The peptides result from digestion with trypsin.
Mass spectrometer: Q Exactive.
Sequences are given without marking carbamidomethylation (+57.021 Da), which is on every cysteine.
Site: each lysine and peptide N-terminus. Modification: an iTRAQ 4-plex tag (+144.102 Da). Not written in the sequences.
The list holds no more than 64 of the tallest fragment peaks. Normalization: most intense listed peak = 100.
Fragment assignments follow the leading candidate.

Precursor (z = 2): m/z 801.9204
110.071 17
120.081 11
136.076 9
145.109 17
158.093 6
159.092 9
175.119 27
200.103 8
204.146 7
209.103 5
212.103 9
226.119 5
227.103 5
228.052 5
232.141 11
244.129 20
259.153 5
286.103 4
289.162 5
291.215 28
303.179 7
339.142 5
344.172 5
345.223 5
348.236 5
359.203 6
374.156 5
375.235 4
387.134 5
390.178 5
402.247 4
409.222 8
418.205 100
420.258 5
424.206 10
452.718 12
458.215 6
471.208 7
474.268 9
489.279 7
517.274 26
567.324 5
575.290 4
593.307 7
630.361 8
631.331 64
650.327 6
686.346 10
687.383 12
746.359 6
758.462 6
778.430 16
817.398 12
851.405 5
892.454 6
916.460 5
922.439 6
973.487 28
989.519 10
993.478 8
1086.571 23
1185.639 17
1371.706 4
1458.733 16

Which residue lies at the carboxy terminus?
Arginine, symbol R.

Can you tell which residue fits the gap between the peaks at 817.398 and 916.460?
Observed 99.062, residue mass 99.068, matched to valine (V).

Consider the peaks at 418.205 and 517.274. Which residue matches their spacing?
The match is valine (V): gap 99.069, residue mass 99.068.

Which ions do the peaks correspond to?
175.119 [y1 +R], 631.331 [y6], 746.359 [y7 +D], 817.398 [y8 +A], 916.460 [y9 +V], 973.487 [y10 +G], 1086.571 [y11 +L], 1371.706 [y14 +ADV], 232.141 [b1 +S], 303.179 [b2 +A], 418.205 [b3 +D], 517.274 [b4 +V], 630.361 [b5 +L], 687.383 [b6 +G], 1185.639 [b12], 158.093 [y1-NH3], 344.172 [y2-NH3], 458.215 [y4-NH3], 204.146 [a1], 489.279 [a4], 159.092 [Imm-W], 145.109 [tag ion]

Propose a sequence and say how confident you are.
SADVLGVADGVGGWR (confidence 99%)

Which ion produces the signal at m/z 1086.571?
m/z 1086.571 corresponds to y11, i.e. the last 11 residues (LGVADGVGGWR), charge 1+.

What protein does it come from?
Protein phosphatase PTC7 homolog (Pptc7, Q6NVE9), residues 76 to 90.

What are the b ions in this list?
b1, b2, b3, b4, b5, b6 and b12.